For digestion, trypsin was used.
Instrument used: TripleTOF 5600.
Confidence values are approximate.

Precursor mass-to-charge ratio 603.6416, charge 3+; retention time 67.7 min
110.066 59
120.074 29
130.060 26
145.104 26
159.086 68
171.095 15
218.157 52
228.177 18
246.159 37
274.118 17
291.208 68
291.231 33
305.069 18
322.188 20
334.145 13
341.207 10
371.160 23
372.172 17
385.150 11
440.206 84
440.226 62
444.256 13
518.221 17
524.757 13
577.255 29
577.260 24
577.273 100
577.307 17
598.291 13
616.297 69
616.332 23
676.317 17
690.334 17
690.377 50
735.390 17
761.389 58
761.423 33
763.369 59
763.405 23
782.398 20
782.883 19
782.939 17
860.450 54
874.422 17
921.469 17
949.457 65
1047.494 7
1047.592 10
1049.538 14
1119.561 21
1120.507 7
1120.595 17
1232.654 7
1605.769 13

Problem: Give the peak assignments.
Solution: 246.159 is b1 | 322.188 is int. ALH | 440.206 is y2 | 444.256 is b3 | 518.221 is int. PTGDF | 577.273 is y3 | 598.291 is b5-H2O | 616.297 is b5 | 761.389 is y5 | 763.369 is b6 | 782.398 is y12^2+ | 860.450 is y6 | 949.457 is b7 | 1119.561 is b9 | 1232.654 is b10

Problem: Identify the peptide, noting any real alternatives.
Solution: (+144.10)-TPTGDFWVALHC(+45.99)K(+144.10)
P(correct): 0.99

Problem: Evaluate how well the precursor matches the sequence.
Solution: The theoretical value, m/z 603.6404, yields a relative error of +2.0 ppm.

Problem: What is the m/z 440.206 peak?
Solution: The ion observed at m/z 440.206 is y2. It represents the last 2 residues (CK), charge 1+.

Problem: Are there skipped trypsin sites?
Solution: None were missed.